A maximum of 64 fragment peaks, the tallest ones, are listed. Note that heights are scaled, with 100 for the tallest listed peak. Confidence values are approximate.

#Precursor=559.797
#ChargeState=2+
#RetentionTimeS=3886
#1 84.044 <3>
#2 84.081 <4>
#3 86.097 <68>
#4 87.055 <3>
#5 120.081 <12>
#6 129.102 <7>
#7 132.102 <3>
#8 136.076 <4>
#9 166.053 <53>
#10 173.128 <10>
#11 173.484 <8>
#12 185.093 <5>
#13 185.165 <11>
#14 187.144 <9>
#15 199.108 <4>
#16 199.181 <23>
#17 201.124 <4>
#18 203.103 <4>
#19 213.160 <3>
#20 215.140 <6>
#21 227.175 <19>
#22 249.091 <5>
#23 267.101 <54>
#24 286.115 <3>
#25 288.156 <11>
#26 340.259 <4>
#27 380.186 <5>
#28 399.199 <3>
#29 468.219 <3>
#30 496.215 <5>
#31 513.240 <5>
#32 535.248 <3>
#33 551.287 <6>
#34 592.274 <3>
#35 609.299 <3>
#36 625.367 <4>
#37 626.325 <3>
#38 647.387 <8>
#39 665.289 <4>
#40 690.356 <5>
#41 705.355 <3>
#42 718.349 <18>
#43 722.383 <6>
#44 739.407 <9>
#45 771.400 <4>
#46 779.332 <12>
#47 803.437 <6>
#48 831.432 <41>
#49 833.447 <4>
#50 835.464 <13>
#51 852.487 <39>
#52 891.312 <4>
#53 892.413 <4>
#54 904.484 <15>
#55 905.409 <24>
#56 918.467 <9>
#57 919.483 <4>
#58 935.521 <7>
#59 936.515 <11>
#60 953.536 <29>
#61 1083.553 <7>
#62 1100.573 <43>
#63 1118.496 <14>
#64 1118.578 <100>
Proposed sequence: ILLNGNNITM(ox)
Probability: 0.99
PTMs: oxidation on M10; Calculated monoisotopic mass: 1117.5801 Da; Observed mass: 1117.579 Da
Assigned peaks:
| m/z | ion |
|---|---|
| 166.053 | y1 |
| 267.101 | y2 |
| 380.186 | y3 |
| 665.289 | y6 |
| 779.332 | y7 |
| 892.413 | y8 |
| 227.175 | b2 |
| 340.259 | b3 |
| 625.367 | b6 |
| 739.407 | b7 |
| 852.487 | b8 |
| 953.536 | b9 |
| 203.103 | y2-CH4SO |
| 249.091 | y2-H2O |
| 722.383 | b7-NH3 |
| 835.464 | b8-NH3 |
| 935.521 | b9-H2O |
| 936.515 | b9-NH3 |
| 199.181 | a2 |
| 551.287 | precursor-NH3 2+ |
| 1118.578 | precursor |
| 187.144 | internal IT-CO |
| 215.140 | internal IT |
| 286.115 | internal NGN |
| 399.199 | internal LNGN |
| 86.097 | imm L/I |
| 87.055 | imm N |

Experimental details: Sample origin: Homo sapiens. No enzymatic digestion preceded the measurement of these peptides. Measured on Orbitrap Fusion.